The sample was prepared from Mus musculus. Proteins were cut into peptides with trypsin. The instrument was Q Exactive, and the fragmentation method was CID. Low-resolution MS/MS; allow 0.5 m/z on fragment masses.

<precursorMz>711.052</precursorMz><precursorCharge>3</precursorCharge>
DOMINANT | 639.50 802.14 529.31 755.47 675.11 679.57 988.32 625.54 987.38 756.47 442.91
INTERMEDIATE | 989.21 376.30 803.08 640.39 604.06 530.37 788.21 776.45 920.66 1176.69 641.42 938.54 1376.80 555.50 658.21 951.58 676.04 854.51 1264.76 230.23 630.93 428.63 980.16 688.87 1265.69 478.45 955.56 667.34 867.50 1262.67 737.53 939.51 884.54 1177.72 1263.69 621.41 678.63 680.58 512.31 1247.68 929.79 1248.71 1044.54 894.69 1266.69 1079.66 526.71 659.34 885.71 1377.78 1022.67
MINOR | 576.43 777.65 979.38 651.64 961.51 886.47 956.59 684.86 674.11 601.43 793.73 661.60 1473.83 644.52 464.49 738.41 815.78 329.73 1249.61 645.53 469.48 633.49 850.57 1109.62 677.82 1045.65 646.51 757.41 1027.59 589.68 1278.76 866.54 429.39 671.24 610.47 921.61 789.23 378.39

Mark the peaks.
529.31 is y5+, 854.51 is y8+, 1022.67 is y10+, 1079.66 is y11+, 1176.69 is y12+, 1247.68 is y13+, 894.69 is y18++, 884.54 is b6+, 442.91 is b6++, 955.56 is b7+, 1109.62 is b9+, 555.50 is b9++, 604.06 is b10++, 639.50 is b11++, 802.14 is b14++, 850.57 is b15++, 866.54 is b6-H2O+, 867.50 is b6-NH3+, 938.54 is b7-NH3+, 920.66 is b17-H2O++, 755.47 is y7+ or b5+, 1376.80 is y14+ or b12+, 530.37 is y5+ M+1, 939.51 is b7-NH3+ M+1, 956.59 is b7+ M+1, 1177.72 is y12+ M+1, 1248.71 is y13+ M+1

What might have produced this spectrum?
[TMT6plex]-NSARPEAPGPAVPEPASVR (very high, 99%)

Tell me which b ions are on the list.
b6, b7, b9, b10, b11, b14 and b15.

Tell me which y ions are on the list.
y5, y8, y10, y11, y12, y13 and y18.

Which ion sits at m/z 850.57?
At m/z 850.57: b15++, corresponding to the first 15 residues (NSARPEAPGPAVPEP), charge 2+.

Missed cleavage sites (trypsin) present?
It has none.